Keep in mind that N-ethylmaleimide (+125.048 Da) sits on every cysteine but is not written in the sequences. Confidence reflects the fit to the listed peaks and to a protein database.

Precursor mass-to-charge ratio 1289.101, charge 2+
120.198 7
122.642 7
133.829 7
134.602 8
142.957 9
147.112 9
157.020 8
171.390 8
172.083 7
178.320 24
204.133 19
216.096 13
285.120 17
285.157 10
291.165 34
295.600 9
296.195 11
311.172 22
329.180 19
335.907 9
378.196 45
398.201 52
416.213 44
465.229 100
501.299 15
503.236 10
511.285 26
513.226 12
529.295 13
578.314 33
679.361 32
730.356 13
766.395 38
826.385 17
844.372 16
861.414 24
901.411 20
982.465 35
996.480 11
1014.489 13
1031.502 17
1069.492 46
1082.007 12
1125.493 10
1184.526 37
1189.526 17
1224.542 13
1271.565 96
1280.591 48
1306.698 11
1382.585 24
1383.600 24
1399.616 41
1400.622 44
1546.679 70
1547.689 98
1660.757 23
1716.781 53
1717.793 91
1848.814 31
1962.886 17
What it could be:
  LSQSISNMGLFQSDSSESTLSSSGK (near certain, 99%)
Modified residues: none
Chemical formula: C105H173N29O44S
Monoisotopic mass: 2576.1912 Da
Explained intensity: 80%
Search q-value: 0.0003
Protein: BY PROTMAP: gi|647396404|emb|CDR38565.1| RHTO0S03e10880g1_1 [Rhodosporidium toruloides] (FGENESH: predicted gene_17.97, A0A0K3CQW5)
Species: Rhodotorula toruloides
Precursor neutral mass: 2576.187 Da
Order not shown by the fragments: L1-Q3, S6-M8, G9-L10, S16-E17
Fragment matches: 147.11 (y(1)); 204.13 (y(2)); 216.10 (int SQ); 291.17 (y(3)); 311.17 (b(3)-H2O); 329.18 (b(3)); 378.20 (y(4)); 398.20 (b(4)-H2O); 416.21 (b(4)); 465.23 (y(5)); 501.30 (a(5)); 511.29 (b(5)-H2O); 529.30 (b(5)); 578.31 (y(6)); 679.36 (y(7)); 766.40 (y(8)); 844.37 (b(8)-NH3); 861.41 (b(8)); 901.41 (b(9)-NH3); 982.47 (y(10)); 1014.49 (b(10)-NH3); 1031.50 (b(10)); 1069.49 (y(11)); 1184.53 (y(12)); 1271.57 (y(13)); 1280.59 (p-NH3^2); 1382.59 (y(14)-NH3); 1383.60 (y(14)-NH3 iso1); 1399.62 (y(14)); 1400.62 (y(14) iso1); 1546.68 (y(15)); 1547.69 (y(15) iso1); 1716.78 (y(17)); 1717.79 (y(17) iso1)

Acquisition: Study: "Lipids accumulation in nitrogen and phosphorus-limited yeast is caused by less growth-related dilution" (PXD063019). Organisms in this study: Yarrowia lipolytica and Rhodotorula toruloides. Sample conditions: strain: IFO0880; material: cells; method: label-free data-dependent acquisition, Orbitrap Fusion Lumos. Cleavage enzyme: trypsin. Note that fragmentation was by HCD.